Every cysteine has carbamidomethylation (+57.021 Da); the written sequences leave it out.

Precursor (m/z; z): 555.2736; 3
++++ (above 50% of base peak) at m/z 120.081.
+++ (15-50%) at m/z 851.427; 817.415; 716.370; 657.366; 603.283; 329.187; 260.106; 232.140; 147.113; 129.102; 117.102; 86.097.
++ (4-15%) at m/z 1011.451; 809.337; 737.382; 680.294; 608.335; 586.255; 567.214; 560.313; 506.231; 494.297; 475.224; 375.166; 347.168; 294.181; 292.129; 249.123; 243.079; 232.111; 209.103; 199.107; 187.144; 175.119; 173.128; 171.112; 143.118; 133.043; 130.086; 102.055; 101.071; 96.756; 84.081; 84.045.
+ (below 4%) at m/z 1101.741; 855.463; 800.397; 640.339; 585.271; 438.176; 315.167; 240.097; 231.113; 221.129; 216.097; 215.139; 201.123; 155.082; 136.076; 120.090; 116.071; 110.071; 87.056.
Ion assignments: 84.045 (immonium E-H2O); 86.097 (immonium L/I); 87.056 (immonium N); 102.055 (immonium E); 110.071 (immonium H); 175.119 (y(1)); 209.103 (b(2)); 329.187 (y(6)^2); 438.176 (b(4)); 560.313 (y(5)); 567.214 (b(5)); 640.339 (y(6)-NH3); 657.366 (y(6)); 680.294 (b(6)); 809.337 (b(7)); 855.463 (y(8))
Interpretation: AHNDELEPTPGNTLR, probability 0.99
Modified residues: none
Calculated monoisotopic mass: 1662.7962 Da
Share of listed intensity explained: 24%
Bond coverage: 8 of 14
Likely co-fragmented peptide: VCNENSLFK, charge 2, m/z 555.77; its peaks: 147.113 (y(1)); 260.106 (b(2)); 294.181 (y(2)); 494.297 (y(4)); 608.335 (y(5)); 737.382 (y(6)); 851.427 (y(7)); 1011.451 (y(8))

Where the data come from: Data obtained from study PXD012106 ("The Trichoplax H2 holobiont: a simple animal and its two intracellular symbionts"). Sample origin: Trichoplax sp. H2. Protease: trypsin. Fragmentation by HCD; spectra measured on Q Exactive.